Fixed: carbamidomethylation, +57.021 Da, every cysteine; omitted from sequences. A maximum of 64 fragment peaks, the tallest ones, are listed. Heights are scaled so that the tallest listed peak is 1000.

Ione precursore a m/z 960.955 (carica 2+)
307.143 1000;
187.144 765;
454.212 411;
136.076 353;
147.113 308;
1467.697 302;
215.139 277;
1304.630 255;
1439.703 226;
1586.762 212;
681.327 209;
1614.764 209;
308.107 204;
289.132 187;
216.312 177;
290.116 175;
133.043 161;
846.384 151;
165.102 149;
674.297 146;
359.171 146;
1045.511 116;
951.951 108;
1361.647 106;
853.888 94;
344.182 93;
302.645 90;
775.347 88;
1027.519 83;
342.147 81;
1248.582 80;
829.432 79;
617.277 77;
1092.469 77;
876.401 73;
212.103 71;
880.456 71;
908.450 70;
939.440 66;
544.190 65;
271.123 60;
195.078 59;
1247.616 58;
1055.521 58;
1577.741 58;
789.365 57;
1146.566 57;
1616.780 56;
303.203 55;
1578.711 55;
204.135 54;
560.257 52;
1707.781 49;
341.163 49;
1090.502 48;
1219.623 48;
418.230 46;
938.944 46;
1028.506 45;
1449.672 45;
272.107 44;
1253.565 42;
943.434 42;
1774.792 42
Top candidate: TLETDIRSETTGYFCK
Confidence in the match: 99%
Next best: none
Modifications: only the fixed ones; Formula: C82H129N21O30S; Backbone bonds with an ion: 12 of 15; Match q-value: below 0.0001; From protein: Annexin (EmuJ_000193700, A0A087W0H7); Position in protein: 158-173; Order not fixed by the main ion series: T1-L2, T4-D5, S8-E9
Assignments: 133.043 is immonium C(cam), 136.076 is immonium Y, 147.113 is y1, 187.144 is a2, 215.139 is b2, 289.132 is y2-H2O, 290.116 is y2-NH3, 307.143 is y2, 308.107 is internal FC, 344.182 is b3, 454.212 is y3, 560.257 is b5, 617.277 is y4, 674.297 is y5, 681.327 is y11^2, 775.347 is y6, 789.365 is y13^2, 829.432 is b7, 853.888 is y14^2, 876.401 is y7, 951.951 is p-H2O^2, 1027.519 is b9-H2O, 1045.511 is b9, 1092.469 is y9, 1146.566 is b10, 1219.623 is a11, 1247.616 is b11, 1248.582 is y10, 1304.630 is b12, 1361.647 is y11, 1439.703 is a13, 1449.672 is b13-H2O, 1467.697 is b13, 1577.741 is y13, 1586.762 is a14, 1614.764 is b14, 1774.792 is b15

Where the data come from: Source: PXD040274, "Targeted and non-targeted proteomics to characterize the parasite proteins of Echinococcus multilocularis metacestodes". Species of origin: Echinococcus multilocularis. Sample conditions: material: metacestode vesicle tissue; method: nanoLC C18, Q Exactive, data-dependent label-free. The digest was prepared with trypsin. Fragmentation: HCD.